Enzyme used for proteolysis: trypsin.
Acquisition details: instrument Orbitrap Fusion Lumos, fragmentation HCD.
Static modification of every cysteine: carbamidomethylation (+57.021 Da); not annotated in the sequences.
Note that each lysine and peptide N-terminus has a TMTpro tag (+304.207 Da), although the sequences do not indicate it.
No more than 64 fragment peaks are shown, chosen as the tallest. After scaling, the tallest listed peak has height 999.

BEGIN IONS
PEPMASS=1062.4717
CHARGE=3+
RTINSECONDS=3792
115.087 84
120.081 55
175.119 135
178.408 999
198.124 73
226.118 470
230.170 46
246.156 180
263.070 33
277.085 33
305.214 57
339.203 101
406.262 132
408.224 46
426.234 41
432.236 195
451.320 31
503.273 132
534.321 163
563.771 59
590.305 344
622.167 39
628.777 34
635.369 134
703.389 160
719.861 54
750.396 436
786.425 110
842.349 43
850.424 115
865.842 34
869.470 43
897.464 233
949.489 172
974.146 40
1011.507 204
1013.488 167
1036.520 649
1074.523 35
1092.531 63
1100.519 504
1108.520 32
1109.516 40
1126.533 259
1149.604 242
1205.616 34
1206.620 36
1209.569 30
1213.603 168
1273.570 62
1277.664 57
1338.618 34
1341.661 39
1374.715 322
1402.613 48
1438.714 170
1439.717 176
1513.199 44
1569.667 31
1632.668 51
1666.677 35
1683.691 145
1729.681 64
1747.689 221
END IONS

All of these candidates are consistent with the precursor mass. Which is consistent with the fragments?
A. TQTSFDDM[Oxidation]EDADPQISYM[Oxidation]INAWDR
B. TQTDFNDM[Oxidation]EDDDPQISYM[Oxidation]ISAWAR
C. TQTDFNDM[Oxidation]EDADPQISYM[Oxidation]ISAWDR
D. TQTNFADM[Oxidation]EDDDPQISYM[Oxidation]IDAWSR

(B)
The counts of b and y ions that match are 5 for A, 24 for B, 10 for C and 4 for D.

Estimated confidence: 99%
What each peak is: 120.081 is immonium F | 175.119 is y1 | 198.124 is int PQ-CO | 226.118 is int PQ | 246.156 is y2 | 263.070 is int DM[Oxidation] | 277.085 is int M[Oxidation]E | 305.214 is tag ion | 339.203 is int PQI | 406.262 is b1 | 426.234 is int PQIS | 432.236 is y3 | 503.273 is y4 | 534.321 is b2 | 590.305 is y5 | 635.369 is b3 | 703.389 is y6 | 719.861 is y12^2+ | 750.396 is b4 | 786.425 is y7-CH4SO | 850.424 is y7 | 869.470 is a5 | 897.464 is b5 | 949.489 is y8-CH4SO | 1011.507 is b6 | 1013.488 is y8 | 1036.520 is y9-CH4SO | 1100.519 is y9 | 1108.520 is b7-H2O | 1109.516 is b7-NH3 | 1126.533 is b7 | 1149.604 is y10-CH4SO | 1209.569 is b8-CH4SO | 1213.603 is y10 | 1273.570 is b8 | 1277.664 is y11-CH4SO | 1338.618 is b9-CH4SO | 1341.661 is y11 | 1374.715 is y12-CH4SO | 1402.613 is b9 | 1438.714 is y12 | 1439.717 is y12 M+1 | 1632.668 is b11 | 1683.691 is b12-CH4SO | 1729.681 is b12-H2O | 1747.689 is b12